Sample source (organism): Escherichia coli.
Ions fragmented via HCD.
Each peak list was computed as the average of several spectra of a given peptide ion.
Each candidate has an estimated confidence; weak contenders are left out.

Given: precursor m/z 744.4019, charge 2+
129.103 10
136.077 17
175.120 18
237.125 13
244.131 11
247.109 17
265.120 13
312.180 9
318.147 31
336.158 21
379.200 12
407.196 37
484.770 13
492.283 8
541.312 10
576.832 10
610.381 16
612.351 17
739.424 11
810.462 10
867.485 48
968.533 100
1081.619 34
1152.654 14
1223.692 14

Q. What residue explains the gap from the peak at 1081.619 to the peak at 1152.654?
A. The spacing of 71.035 matches alanine (A), whose residue mass is 71.037.

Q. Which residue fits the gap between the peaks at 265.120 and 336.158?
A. With a residue mass of 71.037, alanine (A) matches the gap of 71.038.

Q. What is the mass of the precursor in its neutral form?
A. Take the m/z, subtract 1.00728, multiply what remains by 2, and you get 1486.789 Da.

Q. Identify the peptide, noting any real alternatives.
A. YTAAITGAEGKIHR
Confidence: almost certain, 99%
Lower-ranked matches: none

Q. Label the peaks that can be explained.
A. 175.12: y1; 312.18: y2; 610.38: y5; 739.42: y6; 810.46: y7; 867.49: y8; 968.53: y9; 484.77: y9²⁺; 1081.62: y10; 541.31: y10²⁺; 1152.65: y11; 576.83: y11²⁺; 1223.69: y12; 612.35: y12²⁺; 265.12: b2; 336.16: b3; 407.20: b4; 247.11: b2-H2O; 318.15: b3-H2O; 237.13: a2; 379.20: a4; 244.13: internal-TAA; 136.08: imm. Y